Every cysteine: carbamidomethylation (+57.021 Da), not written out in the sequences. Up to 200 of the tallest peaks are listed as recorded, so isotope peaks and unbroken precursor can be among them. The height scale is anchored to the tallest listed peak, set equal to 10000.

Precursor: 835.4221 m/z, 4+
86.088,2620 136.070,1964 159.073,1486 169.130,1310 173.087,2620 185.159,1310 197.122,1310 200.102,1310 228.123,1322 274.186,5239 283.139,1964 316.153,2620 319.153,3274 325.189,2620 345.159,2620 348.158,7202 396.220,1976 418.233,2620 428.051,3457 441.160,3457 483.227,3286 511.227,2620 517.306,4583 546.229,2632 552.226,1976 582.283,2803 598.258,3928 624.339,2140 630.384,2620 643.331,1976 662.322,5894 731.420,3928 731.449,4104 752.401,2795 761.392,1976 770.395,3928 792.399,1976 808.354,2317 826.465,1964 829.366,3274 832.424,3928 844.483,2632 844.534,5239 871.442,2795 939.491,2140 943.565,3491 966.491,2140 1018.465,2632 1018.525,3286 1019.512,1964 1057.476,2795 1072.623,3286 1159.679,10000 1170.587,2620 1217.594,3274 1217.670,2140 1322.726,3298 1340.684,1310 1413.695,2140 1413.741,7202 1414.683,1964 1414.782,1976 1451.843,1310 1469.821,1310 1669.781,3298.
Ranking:
* QVDDLEELDIGIQAMAAIPVGAAGEGIGESDVR (prob. 0.90)
Mods: none
Bonds covered: 10 of 32
Species: Escherichia coli
Neutral mass: 3337.659 Da
Residues whose order the peaks leave open: Q1-E7, L8-D9, G11-I12, Q13-I18, P19-V20, G21-A23, G24-E25, G26-I27, G28-D31, V32-R33
Explained peaks:
- y_6, 662.32
- y_2, 274.19
- y_8, 832.42
- b_4-NH3, 441.16
- b_7, 829.37
- y_13, 1217.59
- b_9, 1057.48
- y_10, 1018.47
- b_10, 1170.59
- y_15, 1413.70
- b_12, 1340.68

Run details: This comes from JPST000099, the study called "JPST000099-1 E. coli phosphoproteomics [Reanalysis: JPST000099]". Sampled organism(s): Escherichia coli. Sample details: extract: phosphopeptide enrichment. Digestion was done with trypsin. The experiment used TripleTOF 5600 as its mass spectrometer.